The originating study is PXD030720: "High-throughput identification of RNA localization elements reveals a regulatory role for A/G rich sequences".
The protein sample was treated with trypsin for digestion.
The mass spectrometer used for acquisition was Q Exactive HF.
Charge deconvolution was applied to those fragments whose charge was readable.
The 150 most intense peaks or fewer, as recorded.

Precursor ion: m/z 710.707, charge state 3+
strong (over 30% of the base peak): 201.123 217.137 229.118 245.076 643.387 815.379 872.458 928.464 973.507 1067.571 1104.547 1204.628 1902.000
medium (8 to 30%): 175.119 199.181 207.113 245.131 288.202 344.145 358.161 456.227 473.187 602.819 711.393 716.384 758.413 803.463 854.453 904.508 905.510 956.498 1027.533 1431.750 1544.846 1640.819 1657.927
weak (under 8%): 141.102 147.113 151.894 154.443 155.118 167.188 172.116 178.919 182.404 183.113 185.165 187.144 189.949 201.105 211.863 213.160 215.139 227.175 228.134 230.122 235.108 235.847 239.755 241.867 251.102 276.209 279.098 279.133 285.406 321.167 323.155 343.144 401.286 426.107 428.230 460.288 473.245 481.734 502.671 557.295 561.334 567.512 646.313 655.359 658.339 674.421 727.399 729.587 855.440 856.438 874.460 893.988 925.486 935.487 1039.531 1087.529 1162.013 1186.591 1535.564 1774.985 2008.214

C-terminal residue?
Arginine [R].

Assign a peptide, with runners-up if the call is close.
DLDELIVQHYTELTTAIR 99%

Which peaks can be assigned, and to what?
175.119 [y1] | 288.202 [y2] | 460.288 [y4] | 561.334 [y5] | 674.421 [y6] | 803.463 [y7] | 904.508 [y8] | 1067.571 [y9] | 1204.628 [y10] | 602.819 [y10(2+)] | 1431.750 [y12] | 716.384 [y12(2+)] | 1544.846 [y13] | 1657.927 [y14] | 893.988 [y15(2+)] | 1902.000 [y16] | 229.118 [b2] | 344.145 [b3] | 473.187 [b4] | 658.339 [y11-NH3(2+)] | 201.123 [a2] | 358.161 [internal LDE] | 230.122 [b2 M+1]